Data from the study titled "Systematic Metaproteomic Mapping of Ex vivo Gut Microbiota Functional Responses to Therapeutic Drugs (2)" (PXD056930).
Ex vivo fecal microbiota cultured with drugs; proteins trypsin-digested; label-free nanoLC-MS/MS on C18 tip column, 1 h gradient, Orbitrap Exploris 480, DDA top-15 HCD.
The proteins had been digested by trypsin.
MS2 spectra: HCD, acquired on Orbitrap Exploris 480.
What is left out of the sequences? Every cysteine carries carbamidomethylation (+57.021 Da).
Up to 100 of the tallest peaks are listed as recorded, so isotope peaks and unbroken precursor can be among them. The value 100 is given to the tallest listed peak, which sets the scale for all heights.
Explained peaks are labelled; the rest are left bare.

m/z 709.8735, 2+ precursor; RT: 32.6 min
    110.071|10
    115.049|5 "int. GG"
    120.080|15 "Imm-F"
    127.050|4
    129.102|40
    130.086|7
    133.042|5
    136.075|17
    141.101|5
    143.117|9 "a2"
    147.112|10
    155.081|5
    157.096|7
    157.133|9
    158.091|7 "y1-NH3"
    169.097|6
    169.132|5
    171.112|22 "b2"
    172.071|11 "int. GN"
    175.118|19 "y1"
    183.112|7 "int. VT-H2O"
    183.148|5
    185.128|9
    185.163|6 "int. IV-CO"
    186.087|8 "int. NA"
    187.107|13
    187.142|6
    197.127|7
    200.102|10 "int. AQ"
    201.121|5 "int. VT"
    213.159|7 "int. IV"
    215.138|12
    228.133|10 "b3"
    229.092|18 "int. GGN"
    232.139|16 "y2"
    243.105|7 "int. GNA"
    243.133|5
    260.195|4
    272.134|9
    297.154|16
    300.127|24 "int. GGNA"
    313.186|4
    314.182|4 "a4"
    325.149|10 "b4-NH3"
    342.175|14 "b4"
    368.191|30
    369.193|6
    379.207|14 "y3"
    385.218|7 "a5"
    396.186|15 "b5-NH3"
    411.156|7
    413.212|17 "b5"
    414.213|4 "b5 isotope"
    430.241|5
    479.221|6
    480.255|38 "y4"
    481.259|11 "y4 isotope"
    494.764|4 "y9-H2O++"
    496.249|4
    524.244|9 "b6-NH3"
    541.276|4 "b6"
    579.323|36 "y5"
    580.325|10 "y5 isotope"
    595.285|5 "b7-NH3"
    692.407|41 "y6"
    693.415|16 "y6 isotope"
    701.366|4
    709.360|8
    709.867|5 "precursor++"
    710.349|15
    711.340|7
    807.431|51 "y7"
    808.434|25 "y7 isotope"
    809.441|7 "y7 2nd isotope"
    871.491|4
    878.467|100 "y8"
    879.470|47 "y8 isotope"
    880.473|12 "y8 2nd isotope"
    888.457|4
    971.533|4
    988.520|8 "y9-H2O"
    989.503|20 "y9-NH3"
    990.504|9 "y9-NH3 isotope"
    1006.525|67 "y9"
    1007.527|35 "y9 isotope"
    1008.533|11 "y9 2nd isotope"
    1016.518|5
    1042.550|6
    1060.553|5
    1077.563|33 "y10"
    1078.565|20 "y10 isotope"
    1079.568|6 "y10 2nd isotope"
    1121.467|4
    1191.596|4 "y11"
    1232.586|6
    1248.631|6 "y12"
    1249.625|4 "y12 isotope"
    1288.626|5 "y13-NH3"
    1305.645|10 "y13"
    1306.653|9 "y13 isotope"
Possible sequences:
#1 LGGNAQADIVTFGR (prob. 0.99)
Error: +0.8 ppm; Backbone bonds with an ion: 13 of 13; Measured neutral mass: 1417.732 Da; Stretches of unproven order: none